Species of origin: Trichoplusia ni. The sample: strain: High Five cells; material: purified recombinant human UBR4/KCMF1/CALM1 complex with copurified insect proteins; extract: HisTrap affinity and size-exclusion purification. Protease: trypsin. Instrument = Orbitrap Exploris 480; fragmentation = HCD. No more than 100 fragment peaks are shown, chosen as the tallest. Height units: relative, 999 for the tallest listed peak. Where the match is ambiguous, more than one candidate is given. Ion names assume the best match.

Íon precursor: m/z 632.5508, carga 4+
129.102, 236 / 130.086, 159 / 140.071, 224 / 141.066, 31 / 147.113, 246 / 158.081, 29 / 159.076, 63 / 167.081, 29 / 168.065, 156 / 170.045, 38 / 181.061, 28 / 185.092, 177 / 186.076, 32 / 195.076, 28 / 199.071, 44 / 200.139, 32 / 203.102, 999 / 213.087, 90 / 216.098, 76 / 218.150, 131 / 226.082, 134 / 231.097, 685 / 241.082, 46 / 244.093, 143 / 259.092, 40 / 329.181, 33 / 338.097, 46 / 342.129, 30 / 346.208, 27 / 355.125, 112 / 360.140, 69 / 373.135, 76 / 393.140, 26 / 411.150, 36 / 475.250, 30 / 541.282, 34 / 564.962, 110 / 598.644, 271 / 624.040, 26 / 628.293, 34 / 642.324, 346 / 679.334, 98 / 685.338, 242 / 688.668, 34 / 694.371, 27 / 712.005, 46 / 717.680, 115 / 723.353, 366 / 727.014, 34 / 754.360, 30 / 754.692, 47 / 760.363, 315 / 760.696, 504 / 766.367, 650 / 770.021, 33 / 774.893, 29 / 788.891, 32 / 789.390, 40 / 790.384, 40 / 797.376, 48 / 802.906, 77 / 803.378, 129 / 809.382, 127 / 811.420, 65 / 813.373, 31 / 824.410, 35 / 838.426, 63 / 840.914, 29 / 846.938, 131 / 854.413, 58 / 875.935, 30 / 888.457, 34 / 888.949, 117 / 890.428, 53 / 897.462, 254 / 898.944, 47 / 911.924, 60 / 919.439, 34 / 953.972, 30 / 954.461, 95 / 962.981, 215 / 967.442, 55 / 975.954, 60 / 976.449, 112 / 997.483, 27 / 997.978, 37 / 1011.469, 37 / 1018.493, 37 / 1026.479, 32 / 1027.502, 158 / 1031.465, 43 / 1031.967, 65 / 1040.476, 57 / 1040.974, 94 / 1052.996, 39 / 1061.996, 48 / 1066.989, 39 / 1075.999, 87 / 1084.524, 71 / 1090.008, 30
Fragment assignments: 147.11 y1, 218.15 y2, 346.21 y3, 475.25 y4, 811.42 y14²⁺, 541.28 y14³⁺, 846.94 y15²⁺, 564.96 y15³⁺, 897.46 y16²⁺, 598.64 y16³⁺, 962.98 y17²⁺, 642.32 y17³⁺, 1027.50 y18²⁺, 685.34 y18³⁺, 1084.52 y19²⁺, 723.35 y19³⁺, 766.37 y20³⁺, 809.38 y21³⁺, 231.10 b2, 360.14 b3, 911.92 b16²⁺, 129.10 y1-H2O, 130.09 y1-NH3, 200.14 y2-H2O, 329.18 y3-NH3, 802.91 y14-NH3²⁺, 838.43 y15-NH3²⁺, 888.46 y16-H2O²⁺, 888.95 y16-NH3²⁺, 953.97 y17-H2O²⁺, 954.46 y17-NH3²⁺, 1018.49 y18-H2O²⁺, 213.09 b2-H2O, 342.13 b3-H2O, 203.10 a2, 628.29 precursor-NH3⁴⁺, 141.07 internal AS-H2O, 159.08 internal AS, 216.10 internal EN-CO, 226.08 internal EN-H2O, 241.08 internal EE-H2O, 244.09 internal EN, 259.09 internal EE, 355.13 internal EEN-H2O, 373.14 internal EEN
Candidate sequences:
1) TEENEMTASMTARRITTEEQAK [99%]
Modifications: none | Molecular formula: C100H171N31O41S2 | Theoretical neutral mass: 2526.1690 Da | Share of listed intensity explained: 66% | Backbone bonds with an ion: 13 of 21 | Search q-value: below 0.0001 | Observed mass: 2526.174 Da | Order not fixed by the main ion series: S9-T16, T17-E18